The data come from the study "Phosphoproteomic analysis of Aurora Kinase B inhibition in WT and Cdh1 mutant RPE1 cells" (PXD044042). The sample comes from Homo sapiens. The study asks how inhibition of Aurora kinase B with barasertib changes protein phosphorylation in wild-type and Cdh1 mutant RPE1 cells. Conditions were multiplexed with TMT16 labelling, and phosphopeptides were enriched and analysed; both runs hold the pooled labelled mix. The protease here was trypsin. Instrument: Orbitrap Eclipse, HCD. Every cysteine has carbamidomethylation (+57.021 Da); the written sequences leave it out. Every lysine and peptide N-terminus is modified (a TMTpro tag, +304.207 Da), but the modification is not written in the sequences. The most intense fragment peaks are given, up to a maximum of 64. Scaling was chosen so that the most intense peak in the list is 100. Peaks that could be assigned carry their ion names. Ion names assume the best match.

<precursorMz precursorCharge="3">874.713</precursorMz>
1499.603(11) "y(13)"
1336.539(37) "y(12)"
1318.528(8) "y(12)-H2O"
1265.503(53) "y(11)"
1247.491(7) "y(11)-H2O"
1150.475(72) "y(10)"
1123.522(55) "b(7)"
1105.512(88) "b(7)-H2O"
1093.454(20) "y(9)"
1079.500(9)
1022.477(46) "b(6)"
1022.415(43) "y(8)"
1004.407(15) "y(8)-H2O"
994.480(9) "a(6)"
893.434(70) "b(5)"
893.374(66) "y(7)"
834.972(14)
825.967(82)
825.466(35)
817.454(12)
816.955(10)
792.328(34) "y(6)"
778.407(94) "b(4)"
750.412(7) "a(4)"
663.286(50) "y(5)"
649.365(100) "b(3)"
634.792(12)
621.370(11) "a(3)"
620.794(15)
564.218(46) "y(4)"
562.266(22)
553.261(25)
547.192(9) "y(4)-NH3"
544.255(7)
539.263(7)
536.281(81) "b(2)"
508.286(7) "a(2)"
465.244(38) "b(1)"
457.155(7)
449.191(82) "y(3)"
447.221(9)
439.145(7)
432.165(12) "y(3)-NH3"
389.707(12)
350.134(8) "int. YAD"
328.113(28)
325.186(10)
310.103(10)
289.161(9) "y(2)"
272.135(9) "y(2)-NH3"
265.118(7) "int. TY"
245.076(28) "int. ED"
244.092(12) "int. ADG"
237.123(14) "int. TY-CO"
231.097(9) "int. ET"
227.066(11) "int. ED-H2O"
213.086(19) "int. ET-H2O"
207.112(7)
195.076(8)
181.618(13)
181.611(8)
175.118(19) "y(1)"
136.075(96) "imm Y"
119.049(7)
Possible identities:
#1 CALEDETYADGAETEVDCNR (confidence 0.99)
Modified residues: only the fixed ones; Monoisotopic mass: 2621.1182 Da; Intensity explained: 79%; Bond coverage: 19 of 19; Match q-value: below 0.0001; Observed mass: 2621.117 Da; Stretches of unproven order: none